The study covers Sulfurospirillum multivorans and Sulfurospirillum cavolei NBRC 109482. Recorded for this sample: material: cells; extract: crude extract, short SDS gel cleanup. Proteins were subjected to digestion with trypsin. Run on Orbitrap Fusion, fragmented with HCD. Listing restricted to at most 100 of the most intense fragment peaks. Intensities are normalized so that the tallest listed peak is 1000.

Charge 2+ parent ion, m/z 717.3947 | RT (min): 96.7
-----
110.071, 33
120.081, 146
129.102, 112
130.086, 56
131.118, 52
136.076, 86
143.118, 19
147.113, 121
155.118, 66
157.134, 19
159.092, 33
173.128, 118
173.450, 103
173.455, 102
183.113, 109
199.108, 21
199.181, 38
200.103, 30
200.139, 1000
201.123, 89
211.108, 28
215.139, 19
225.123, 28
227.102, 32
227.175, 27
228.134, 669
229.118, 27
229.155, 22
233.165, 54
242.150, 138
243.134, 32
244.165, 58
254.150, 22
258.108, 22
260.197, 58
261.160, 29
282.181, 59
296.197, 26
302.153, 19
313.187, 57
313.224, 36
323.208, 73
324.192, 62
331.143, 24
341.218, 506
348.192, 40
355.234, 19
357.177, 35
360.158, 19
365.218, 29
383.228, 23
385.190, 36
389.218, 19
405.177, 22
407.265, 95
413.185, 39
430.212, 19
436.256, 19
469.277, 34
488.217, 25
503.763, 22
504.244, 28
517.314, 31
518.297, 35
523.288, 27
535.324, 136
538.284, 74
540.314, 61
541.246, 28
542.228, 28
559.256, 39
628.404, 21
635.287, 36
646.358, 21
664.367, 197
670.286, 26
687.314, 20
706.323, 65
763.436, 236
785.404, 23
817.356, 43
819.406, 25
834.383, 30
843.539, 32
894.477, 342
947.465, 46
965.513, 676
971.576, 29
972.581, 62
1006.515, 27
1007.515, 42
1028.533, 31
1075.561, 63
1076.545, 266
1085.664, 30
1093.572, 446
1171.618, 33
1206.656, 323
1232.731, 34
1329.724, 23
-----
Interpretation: NLLQAMVEQFIK - 0.99
Molecular formula: C65H108N16O18S
Share of listed intensity explained: 77%
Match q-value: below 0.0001
Species: Sulfurospirillum multivorans
Observed mass: 1432.775 Da
Order taken from the database: N1-L2
Peak annotations: 120.08 imm F; 129.10 y1-H2O; 130.09 y1-NH3; 147.11 y1; 199.18 internal-LL-CO; 200.10 internal-QA; 200.14 a2; 201.12 internal-VE-CO; 211.11 b2-NH3; 227.18 internal-LL; 228.13 b2; 229.12 internal-VE; 233.17 internal-FI-CO; 242.15 internal-LQ; 258.11 internal-EQ; 260.20 y2; 261.16 internal-FI; 302.15 internal-AMV; 313.19 internal-LQA; 313.22 a3; 323.21 b3-H2O; 324.19 b3-NH3; 331.14 internal-QAM; 341.22 b3; 355.23 internal-LLQ; 357.18 internal-VEQ; 360.16 internal-MVE; 389.22 internal-QFI; 405.18 internal-EQF; 407.27 y3; 430.21 internal-QAMV; 469.28 b4; 488.22 internal-MVEQ; 504.24 internal-VEQF; 517.31 y4-H2O; 518.30 y4-NH3; 523.29 b5-NH3; 535.32 y4; 538.28 y9-H2O(2+); 540.31 b5; 646.36 y5-H2O; 664.37 y5; 763.44 y6; 894.48 y7; 965.51 y8; 1075.56 y9-H2O; 1076.55 y9-NH3; 1093.57 y9; 1206.66 y10